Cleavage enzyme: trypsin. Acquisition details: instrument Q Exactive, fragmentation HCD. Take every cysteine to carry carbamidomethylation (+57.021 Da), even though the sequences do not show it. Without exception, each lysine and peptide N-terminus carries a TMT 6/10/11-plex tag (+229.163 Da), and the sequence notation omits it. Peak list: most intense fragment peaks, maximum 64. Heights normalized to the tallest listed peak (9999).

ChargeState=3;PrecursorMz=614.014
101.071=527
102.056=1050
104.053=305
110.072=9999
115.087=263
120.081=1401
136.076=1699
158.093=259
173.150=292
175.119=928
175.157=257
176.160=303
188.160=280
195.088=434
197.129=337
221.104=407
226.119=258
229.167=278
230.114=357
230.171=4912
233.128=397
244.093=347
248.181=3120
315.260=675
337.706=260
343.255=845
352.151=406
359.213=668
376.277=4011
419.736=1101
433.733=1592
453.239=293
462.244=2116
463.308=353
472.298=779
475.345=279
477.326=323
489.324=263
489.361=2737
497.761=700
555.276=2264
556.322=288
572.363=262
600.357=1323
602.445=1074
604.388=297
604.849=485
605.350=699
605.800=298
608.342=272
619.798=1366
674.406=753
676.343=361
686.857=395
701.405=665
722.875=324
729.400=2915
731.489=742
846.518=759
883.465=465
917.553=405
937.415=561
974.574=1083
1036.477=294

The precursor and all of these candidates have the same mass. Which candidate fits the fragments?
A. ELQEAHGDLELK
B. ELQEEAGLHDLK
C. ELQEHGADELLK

Which one? C, ELQEHGADELLK. The b and y ion matches total 12 for A, 9 for B and 18 for C.

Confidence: confident
Fragment ions: 101.071 = Q immonium, 102.056 = E immonium, 110.072 = H immonium, 195.088 = internal-HG, 230.171 = tag ion, 244.093 = internal-GAD, 359.213 = b1, 376.277 = y1, 433.733 = b5(2+), 453.239 = b6-18(2+), 462.244 = b6(2+), 472.298 = b2, 489.361 = y2, 497.761 = b7(2+), 555.276 = b8(2+), 556.322 = y8(2+), 572.363 = a3, 600.357 = b3, 602.445 = y3, 608.342 = parent-17(3+), 619.798 = b9(2+), 676.343 = b10(2+), 701.405 = a4, 729.400 = b4, 731.489 = y4, 846.518 = y5, 917.553 = y6, 974.574 = y7